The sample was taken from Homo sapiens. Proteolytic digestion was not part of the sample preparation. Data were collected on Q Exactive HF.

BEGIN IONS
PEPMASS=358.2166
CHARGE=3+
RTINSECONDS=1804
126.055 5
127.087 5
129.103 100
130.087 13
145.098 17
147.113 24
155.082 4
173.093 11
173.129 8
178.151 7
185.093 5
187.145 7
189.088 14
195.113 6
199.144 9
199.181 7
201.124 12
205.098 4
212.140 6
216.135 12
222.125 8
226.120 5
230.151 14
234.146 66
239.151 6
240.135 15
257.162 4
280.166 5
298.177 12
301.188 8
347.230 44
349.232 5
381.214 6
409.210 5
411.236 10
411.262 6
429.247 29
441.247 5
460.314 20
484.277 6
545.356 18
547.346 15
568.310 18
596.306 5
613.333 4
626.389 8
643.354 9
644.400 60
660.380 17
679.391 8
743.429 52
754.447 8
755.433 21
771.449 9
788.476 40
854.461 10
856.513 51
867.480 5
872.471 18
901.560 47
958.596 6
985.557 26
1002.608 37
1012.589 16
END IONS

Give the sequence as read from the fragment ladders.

The precursor, m/z 358.2166 with charge state 3+, has neutral mass 1071.628 Da.

y ions, from the C-terminus, starting at water plus a proton (19.018):
y1 147.113: +128.095 = K
y2 234.146: +87.033 = S
y3 347.230: +113.084 = L/I
y4 460.314: +113.084 = L/I
y5 547.346: +87.032 = S
y6 644.400: +97.054 = P
Spacing between the final y ion and MH+: 428.24 = a gap, not read here

b series | from N-terminus | start H+ (1.007):
b2 173.093: +172.086 = a gap that may be A + T (this step gives no order)
b3 301.188: +128.095 = K
b4 429.247: +128.059 = Q
b6 613.333: +184.086 = a gap that may be P + S (this step gives no order)

What the steps support is (172.086 Da)KQPSLLSK; they leave the rest open. L = Leu or Ile.

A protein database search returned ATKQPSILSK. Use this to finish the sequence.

AT weighs 172.085, for the gap of 172.086.
Whole peptide: calculated 1071.629 Da, measured 1071.628.

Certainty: 99%
Marked peaks: {"y1-H2O": 129.103, "y1-NH3": 130.087, "a2": 145.098, "y1": 147.113, "b2-H2O": 155.082, "b2": 173.093, "y2-H2O": 216.135, "y2": 234.146, "PSI-H2O internal": 280.166, "PSI internal": 298.177, "b3": 301.188, "y3": 347.230, "b4-H2O": 411.236, "PSIL internal": 411.262, "b4": 429.247, "KQPS internal": 441.247, "y4": 460.314, "y5": 547.346, "b6-NH3": 596.306, "b6": 613.333, "y6-H2O": 626.389, "y6": 644.400, "y7-H2O": 754.447, "y7-NH3": 755.433}